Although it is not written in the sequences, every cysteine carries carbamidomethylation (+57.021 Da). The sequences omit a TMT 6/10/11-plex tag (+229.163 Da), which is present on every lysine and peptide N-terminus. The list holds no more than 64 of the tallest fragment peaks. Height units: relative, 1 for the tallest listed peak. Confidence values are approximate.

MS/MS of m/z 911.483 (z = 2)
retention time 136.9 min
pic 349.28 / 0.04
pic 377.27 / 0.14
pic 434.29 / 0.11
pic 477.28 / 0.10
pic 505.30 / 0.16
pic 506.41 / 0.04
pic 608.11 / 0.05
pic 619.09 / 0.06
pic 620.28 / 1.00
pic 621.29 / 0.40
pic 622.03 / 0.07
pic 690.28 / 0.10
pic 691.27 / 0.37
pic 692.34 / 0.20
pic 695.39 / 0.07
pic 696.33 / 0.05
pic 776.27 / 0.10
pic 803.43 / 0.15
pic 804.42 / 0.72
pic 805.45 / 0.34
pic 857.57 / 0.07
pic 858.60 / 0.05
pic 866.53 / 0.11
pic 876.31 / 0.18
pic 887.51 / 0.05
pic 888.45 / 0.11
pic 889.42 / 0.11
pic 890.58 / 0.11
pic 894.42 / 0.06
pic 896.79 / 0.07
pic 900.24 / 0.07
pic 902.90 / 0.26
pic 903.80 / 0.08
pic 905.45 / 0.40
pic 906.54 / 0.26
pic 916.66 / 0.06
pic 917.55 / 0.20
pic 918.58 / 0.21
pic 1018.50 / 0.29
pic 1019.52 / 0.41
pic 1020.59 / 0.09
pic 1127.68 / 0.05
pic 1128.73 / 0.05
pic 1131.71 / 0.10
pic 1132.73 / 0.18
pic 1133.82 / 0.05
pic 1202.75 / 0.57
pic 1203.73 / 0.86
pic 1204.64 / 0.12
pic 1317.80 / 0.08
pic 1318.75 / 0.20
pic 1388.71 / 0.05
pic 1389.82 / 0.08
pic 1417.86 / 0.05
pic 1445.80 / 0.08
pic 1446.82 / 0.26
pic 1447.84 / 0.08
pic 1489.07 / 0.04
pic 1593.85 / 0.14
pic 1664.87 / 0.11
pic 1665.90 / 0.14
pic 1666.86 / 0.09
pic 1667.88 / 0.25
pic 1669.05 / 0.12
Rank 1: FGAN[+0.9840]AILPISMAACR, firm
Modifications: deamidation on N4; Molecular formula: C77[13C]4H133N20[15N]O22S2; Theoretical neutral mass: 1820.9480 Da; Explained intensity: 52%; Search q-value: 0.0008; Source protein: phosphopyruvate hydratase (PAPYR_1396, A0SNX4); Protein positions: 105-119; Taxon: Paratrimastix pyriformis; Measured neutral mass: 1820.951 Da
Fragment ions:
695.39	y(6)
905.45	y(8)
1018.50	y(9)
1131.71	y(10)
1202.75	y(11)
1388.71	y(13)
1445.80	y(14)
377.27	b(1)
434.29	b(2)
505.30	b(3)
620.28	b(4)
691.27	b(5)
804.42	b(6)
917.55	b(7)
1127.68	b(9)
887.51	y(8)-H2O
888.45	y(8)-NH3
349.28	a(1)
477.28	a(3) or y(4)
506.41	b(3) isotope
621.29	b(4) isotope
692.34	b(5) isotope
805.45	b(6) isotope
906.54	y(8) isotope

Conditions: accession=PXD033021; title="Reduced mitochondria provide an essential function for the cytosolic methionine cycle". Sample from Paratrimastix pyriformis. Sample details: material: cells; tmt channels: differential centrifugation subcellular fractions (LOPIT). Enzymatic digestion was performed using trypsin. MS instrument: Orbitrap Fusion | fragmentation: CID. MS2 resolution: low (0.5 m/z tolerance).